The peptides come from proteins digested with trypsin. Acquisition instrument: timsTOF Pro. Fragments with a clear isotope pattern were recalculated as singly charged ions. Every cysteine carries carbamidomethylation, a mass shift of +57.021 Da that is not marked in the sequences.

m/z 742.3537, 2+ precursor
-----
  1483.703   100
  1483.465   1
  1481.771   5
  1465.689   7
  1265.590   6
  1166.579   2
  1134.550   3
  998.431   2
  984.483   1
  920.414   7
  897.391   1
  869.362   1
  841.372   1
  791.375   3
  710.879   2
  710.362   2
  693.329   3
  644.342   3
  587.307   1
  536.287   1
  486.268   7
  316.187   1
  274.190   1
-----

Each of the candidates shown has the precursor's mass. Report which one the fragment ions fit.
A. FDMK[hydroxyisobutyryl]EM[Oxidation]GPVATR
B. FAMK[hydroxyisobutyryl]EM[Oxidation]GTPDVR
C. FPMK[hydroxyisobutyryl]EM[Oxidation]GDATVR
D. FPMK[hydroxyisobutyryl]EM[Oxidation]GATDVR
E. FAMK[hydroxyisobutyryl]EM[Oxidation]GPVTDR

Candidate B: FAMK[hydroxyisobutyryl]EM[Oxidation]GTPDVR. Matches among the b and y ions: 0 for A, 11 for B, 1 for C, 1 for D and 8 for E.

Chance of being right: 90%
Peak labels: y2 at 274.190, y4 at 486.268, y5 at 587.307, y6 at 644.342, b5 at 693.329, y7 at 791.375, b7 at 897.391, y8 at 920.414, b8 at 998.431, y9 at 1134.550, y10 at 1265.590, parent at 1483.703